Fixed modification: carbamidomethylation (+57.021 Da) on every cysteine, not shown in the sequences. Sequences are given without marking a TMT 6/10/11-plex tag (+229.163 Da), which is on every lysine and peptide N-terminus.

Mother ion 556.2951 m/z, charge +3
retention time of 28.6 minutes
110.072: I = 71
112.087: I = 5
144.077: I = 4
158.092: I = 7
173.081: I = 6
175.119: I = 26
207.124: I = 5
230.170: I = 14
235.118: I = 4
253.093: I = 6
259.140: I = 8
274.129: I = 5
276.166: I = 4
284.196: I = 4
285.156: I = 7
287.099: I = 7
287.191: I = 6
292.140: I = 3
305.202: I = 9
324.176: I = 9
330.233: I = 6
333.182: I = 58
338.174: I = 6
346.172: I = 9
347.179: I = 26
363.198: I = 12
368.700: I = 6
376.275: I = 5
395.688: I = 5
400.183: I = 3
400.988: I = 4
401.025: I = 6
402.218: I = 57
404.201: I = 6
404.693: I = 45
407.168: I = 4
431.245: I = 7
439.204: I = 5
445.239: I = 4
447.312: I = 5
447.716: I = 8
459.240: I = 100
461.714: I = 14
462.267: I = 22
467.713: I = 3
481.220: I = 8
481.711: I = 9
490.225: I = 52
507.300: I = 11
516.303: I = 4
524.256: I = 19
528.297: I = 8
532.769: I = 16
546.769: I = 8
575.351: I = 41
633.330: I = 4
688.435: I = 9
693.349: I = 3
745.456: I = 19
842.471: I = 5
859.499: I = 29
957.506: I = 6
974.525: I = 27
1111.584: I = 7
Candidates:
1. GN[Deamidated]GPHDNGIIVSTR (0.99)
Modifications: deamidation on N2 | Error: -0.2 ppm | Cleavages seen: 13 of 13 | Source protein: Plexin-B2 (Plxnb2, A6K7K6) | Residues: 173-186 | Species: Rattus norvegicus | Measured neutral mass: 1665.863 Da | Order taken from the database: none
Interpreted peaks:
b3	459.240
immonium H	110.072
b2	402.218
b8²⁺	490.225
b6²⁺	404.693
y5	575.351
y8	859.499
y9	974.525
y1	175.119
b5²⁺	347.179
y4	462.267
y7	745.456
intact tag	230.170
b7²⁺	461.714
y3	363.198
y6	688.435
b8-NH3²⁺	481.711
y3-NH3	346.172
b9²⁺	546.769
b8-H2O²⁺	481.220
y2-NH3	259.140
int(DNG)	287.099
int(NGI)	285.156
a3	431.245
y1-NH3	158.092
y10	1111.584
y9-NH3	957.506
b1	287.191
b5-H2O²⁺	338.174
int(HD)	253.093
y8-NH3	842.471
b6-H2O²⁺	395.688
int(PH-CO)	207.124
immonium R-NH3	112.087
y2	276.166
int(GII)	284.196
int(PH)	235.118
int(N[Deamidated]GPH)	407.168
y12²⁺	633.330
y4-NH3	445.239
b5	693.349
int(GPH)	292.140
int(DNGI)	400.183

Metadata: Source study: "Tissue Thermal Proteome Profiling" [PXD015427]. The origin of the sample is Rattus norvegicus. Enzyme: trypsin. Instrument used: Q Exactive. Fragmentation used: HCD.